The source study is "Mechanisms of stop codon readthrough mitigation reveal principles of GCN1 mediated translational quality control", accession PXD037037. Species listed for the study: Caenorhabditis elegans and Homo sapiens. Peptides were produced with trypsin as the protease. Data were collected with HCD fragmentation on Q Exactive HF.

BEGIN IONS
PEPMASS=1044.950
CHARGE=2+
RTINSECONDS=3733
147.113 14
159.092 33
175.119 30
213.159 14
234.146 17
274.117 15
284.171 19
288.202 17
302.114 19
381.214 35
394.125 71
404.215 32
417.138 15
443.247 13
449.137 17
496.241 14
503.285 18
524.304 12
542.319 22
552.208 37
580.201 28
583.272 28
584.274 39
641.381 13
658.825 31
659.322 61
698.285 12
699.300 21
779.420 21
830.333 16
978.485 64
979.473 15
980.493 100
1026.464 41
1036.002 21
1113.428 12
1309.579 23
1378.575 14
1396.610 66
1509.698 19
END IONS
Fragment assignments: 147.113 (y1) | 159.092 (Imm-W) | 284.171 (y2) | 394.125 (b3) | 417.138 (int. DDW) | 552.208 (a4) | 580.201 (b4) | 779.420 (y7) | 1309.579 (y12) | 1396.610 (y13) | 1509.698 (y14)
Rank 1: YDDWISGDNEDGSHTIHK
Certainty: 90%
Mods: none | Calculated monoisotopic mass: 2087.8821 Da | Share of listed intensity explained: 31% | Cleavages seen: 7 of 17 | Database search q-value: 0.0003 | From protein: Cleft lip and palate transmembrane protein 1 homolog (CELE_R166.2, Q22003) | Position in protein: 109-126 | Organism: Caenorhabditis elegans | Residues whose order the peaks leave open: Y1-D3, G7-D11, G12-I16